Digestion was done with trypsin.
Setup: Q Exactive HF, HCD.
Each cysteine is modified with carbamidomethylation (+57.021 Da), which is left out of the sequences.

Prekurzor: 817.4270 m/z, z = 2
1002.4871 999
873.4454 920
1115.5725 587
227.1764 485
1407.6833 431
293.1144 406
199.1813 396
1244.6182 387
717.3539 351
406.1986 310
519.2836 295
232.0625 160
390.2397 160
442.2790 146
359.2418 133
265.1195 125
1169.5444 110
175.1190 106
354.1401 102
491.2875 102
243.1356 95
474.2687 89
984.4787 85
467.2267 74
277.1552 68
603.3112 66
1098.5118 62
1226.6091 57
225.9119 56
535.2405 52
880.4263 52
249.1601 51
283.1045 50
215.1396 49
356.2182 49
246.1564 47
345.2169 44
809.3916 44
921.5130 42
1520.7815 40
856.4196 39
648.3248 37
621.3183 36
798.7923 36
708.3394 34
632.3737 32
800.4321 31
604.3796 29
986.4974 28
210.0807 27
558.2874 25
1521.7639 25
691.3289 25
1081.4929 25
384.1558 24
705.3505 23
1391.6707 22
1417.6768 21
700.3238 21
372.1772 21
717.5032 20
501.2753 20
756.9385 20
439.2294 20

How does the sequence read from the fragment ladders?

The precursor has m/z 817.4270 and charge 2+, which gives a neutral mass of 1632.839 Da.

For the y series, read from the C-terminus and start from water plus a proton (19.018):
y1 175.1190: +156.1012 = R
y2 246.1564: +71.0374 = A
y3 359.2418: +113.0854 = L/I
y4 474.2687: +115.0269 = D
y5 603.3112: +129.0425 = E
y6 717.3539: +114.0427 = N
y ion 873.4454: +156.0915 = a gap, perhaps R, or G + V
y ion 1002.4871: +129.0417 = E
y ion 1115.5725: +113.0854 = L/I
y ion 1244.6182: +129.0457 = E
y ion 1407.6833: +163.0651 = Y
Last y -> MH+ (whole peptide): 226.16 = maybe L/I + L/I

From a start of one proton (1.007), the b ions read from the N-terminal end:
b2 227.1764: +226.1691 = maybe L/I + L/I
b3 390.2397: +163.0633 = Y
b4 519.2836: +129.0439 = E
b5 632.3737: +113.0901 = L/I

Together the steps give [226.1691 Da]YELE[156.0915 Da]NEDLAR, with each open stretch written as its mass. Each L may be isoleucine.

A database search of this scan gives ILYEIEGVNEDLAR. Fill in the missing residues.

The gap of 226.1691 is IL, calculated 226.168.
The gap of 156.0915 is GV, calculated 156.090.
Its calculated mass is 1632.836 Da, and the precursor gives 1632.839.

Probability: 0.99
Assignments:
1002.4871: y9
873.4454: y8
1115.5725: y10
227.1764: b2
1407.6833: y12
293.1144: YE internal
199.1813: a2
1244.6182: y11
717.3539: y6
406.1986: LYE internal
519.2836: b4
390.2397: b3
359.2418: y3
265.1195: YE-CO internal
175.1190: y1
491.2875: a4
243.1356: EI internal
474.2687: y4
984.4787: y9-H2O
277.1552: LY internal
603.3112: y5
1226.6091: y11-H2O
535.2405: YEIE internal
249.1601: LY-CO internal
215.1396: EI-CO internal
246.1564: y2
856.4196: y8-NH3
632.3737: b5
558.2874: y10++
700.3238: y6-NH3
372.1772: EIE internal
501.2753: b4-H2O